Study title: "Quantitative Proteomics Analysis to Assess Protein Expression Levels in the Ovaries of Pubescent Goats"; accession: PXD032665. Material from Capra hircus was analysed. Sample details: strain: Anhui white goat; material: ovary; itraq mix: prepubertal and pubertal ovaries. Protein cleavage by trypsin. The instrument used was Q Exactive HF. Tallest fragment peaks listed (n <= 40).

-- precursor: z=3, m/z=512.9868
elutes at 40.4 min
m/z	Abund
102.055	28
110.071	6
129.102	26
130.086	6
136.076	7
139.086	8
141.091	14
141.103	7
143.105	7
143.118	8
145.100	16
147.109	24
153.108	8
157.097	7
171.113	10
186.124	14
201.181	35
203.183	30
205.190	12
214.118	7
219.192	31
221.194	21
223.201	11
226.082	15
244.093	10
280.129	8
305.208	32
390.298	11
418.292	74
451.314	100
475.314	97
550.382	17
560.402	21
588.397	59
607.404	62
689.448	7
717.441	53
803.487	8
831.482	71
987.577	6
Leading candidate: [iTRAQ8plex]-IGLENVGVK[iTRAQ8plex] [very strong]
PTMs: an iTRAQ 8-plex tag on the N-terminus and an iTRAQ 8-plex tag on K9
Elemental formula: C55[13C]14H121N17[15N]2O19
Calculated mass: 1535.9497 Da
Precursor mass error: -7.2 ppm
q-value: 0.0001
Protein: Thioredoxin reductase 1, cytoplasmic (TXNRD1, A0A452FGQ8)
Position in protein: 390-398
Taxon: Capra hircus
Measured neutral mass: 1535.939 Da
Peak identities:
451.314  y1
475.314  b2
418.292  b1
831.482  b5
607.404  y3
588.397  b3
717.441  b4
305.208  cleaved tag
102.055  E immonium
129.102  internal VG-CO
560.402  a3
550.382  y2
226.082  internal EN-H2O
186.124  internal NV-CO
390.298  a1
244.093  internal EN
171.113  internal GL
803.487  y5-NH3
143.118  internal GL-CO
689.448  y4-NH3
214.118  internal NV
157.097  internal VG
987.577  b7